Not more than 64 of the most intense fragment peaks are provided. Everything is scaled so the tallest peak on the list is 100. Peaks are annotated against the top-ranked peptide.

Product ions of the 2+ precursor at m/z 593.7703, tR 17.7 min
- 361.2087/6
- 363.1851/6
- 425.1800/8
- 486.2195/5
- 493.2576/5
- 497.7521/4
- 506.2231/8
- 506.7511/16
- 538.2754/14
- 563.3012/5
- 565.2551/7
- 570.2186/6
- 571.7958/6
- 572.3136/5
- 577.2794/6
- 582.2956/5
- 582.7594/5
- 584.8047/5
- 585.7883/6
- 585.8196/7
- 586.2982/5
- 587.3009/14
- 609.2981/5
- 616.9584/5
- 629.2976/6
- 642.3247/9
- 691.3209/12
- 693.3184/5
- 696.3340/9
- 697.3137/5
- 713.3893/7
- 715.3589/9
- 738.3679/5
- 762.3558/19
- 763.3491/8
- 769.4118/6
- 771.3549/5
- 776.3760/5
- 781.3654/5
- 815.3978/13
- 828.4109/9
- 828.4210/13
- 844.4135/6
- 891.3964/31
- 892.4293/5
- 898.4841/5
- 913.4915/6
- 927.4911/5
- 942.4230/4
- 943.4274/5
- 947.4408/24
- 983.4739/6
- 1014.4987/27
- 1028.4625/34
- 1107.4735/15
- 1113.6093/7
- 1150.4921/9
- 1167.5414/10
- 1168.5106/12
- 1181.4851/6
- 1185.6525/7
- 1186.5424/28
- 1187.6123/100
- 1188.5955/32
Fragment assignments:
y3: 363.1851
b4: 425.1800
y9-NH3 2+: 506.2231
y10 2+: 565.2551
y5: 577.2794
y6: 691.3209
y7: 762.3558
y8: 891.3964
y9: 1028.4625
Peptide call: GTHEANDVMGR
How sure: 99%
Other candidates: none close
Mods: none | Formula: C46H75N17O18S | Error: +5.4 ppm | Matched intensity: 19% | Backbone bonds with an ion: 7 of 10

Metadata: Species of origin: Chryseobacterium nematophagum. The sample: material: culture supernatant (secreted proteins); time: overnight culture; extract: TCA precipitation. The protease here was trypsin. The mass spectrometer was timsTOF HT.